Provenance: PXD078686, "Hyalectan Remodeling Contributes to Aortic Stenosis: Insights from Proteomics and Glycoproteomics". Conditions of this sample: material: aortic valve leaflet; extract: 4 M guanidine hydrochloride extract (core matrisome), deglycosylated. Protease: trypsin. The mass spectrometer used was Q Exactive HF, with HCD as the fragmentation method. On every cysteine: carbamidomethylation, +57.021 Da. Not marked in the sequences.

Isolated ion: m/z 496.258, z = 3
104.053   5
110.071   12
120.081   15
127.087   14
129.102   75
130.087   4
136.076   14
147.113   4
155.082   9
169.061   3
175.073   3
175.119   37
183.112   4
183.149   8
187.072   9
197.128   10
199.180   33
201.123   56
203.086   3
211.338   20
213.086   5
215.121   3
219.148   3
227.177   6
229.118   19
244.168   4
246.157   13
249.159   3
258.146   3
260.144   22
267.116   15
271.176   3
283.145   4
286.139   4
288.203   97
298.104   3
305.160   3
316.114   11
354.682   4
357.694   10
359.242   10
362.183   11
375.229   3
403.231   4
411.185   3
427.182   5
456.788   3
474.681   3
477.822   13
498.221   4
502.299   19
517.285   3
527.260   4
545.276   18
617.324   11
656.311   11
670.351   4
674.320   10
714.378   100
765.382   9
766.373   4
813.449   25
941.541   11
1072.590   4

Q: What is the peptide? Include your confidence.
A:
  VEGEMKVPDVDIR (confidence 99%)

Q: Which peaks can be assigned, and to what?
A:
ion	m/z
y1	175.119
y2	288.203
y3	403.231
y4	502.299
y5	617.324
y6	714.378
y6^2	357.694
y7	813.449
y8	941.541
y9	1072.590
b2	229.118
b3	286.139
b6	674.320
y2-NH3	271.176
b6-H2O	656.311
a2	201.123
a3	258.146
internal EG-H2O	169.061
internal EG	187.072
internal VP	197.128
internal PD	213.086
internal MK	260.144
internal EGE-H2O	298.104
internal EGE	316.114
internal PDVD	427.182
immonium M	104.053

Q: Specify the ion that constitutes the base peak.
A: The ion at m/z 714.378 is y6, corresponding to the last 6 residues (PDVDIR), charge 1+.

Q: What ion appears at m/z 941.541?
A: m/z: 941.541 | Ion: y8 | Description: the last 8 residues (KVPDVDIR), charge 1+